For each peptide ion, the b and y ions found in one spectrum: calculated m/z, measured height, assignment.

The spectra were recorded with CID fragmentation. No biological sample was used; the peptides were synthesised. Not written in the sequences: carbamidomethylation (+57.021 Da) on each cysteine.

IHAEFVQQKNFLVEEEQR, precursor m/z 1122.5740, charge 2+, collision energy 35
322.187|20 b3
432.220|90 y3
451.230|100 b4
561.263|230 y4
598.298|170 b5
690.305|400 y5
697.367|390 b6
789.374|360 y6
823.928|30 y13++
825.425|260 b7
842.446|50 b14++
897.463|150 y14++
902.458|360 y7
953.484|460 b8
961.984|130 y15++
971.489|30 b16++
997.503|930 y16++
1035.518|20 b17++
1049.526|400 y8
1066.032|330 y17++
1081.579|300 b9
1163.569|1000 y9
1195.622|80 b10
1291.664|640 y10
1342.690|210 b11
1419.723|450 y11
1455.774|220 b12
1547.781|560 y12
1554.843|370 b13
1646.850|300 y13
1683.885|160 b14
1793.918|230 y14
1812.928|90 b15
1922.961|80 y15
1941.970|110 b16
1993.998|80 y16

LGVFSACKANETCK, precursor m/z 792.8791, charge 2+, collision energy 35
270.181|80 b3
307.143|190 y2
408.191|230 y3
417.250|20 b4
425.708|20 y7++
432.226|10 b8++
467.744|20 b9++
504.282|50 b5
505.723|50 y8++
537.234|110 y4
541.242|60 y9++
575.319|80 b6
584.758|190 y10++
589.287|30 b11++
639.811|40 b12++
651.277|290 y5
658.292|1000 y11++
707.826|380 y12++
719.826|50 b13++
722.314|470 y6
735.349|100 b7
736.337|240 y13++
850.409|300 y7
863.444|150 b8
934.482|170 b9
1010.439|660 y8
1048.524|160 b10
1081.476|570 y9
1168.509|690 y10
1177.567|340 b11
1278.615|170 b12
1315.577|170 y11
1438.645|100 b13

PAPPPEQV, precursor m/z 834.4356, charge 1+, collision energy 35
472.240|10 y4
569.293|30 y5
666.346|1000 y6
717.357|20 b7